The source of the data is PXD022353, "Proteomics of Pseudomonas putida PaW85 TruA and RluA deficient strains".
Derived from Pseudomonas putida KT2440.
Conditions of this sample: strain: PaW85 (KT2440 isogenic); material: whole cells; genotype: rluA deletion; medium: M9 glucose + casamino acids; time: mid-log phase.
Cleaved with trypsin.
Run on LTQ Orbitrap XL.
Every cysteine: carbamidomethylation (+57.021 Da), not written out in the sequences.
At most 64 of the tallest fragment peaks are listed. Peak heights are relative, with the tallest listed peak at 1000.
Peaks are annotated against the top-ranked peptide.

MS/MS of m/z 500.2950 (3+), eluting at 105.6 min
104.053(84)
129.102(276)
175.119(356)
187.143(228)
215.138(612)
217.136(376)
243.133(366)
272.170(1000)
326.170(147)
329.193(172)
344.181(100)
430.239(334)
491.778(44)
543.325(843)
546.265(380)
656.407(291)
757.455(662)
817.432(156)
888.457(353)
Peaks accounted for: 175.119 y1; 272.170 y2; 757.455 y7; 543.325 b5; 187.143 int(IT-CO); 215.138 int(IT); 104.053 M immonium
Candidate peptides:
1. MAKVIAQITASLPR 0.90
Formula: C66H119N19O18S
Calculated mass: 1497.8701 Da
Precursor mass error: -4.6 ppm
Matched intensity: 56%
Bonds covered: 4 of 13
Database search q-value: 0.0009
Taxon: Pseudomonas putida
Order not fixed by the main ion series: M1-I5, A6-Q7, I8-L12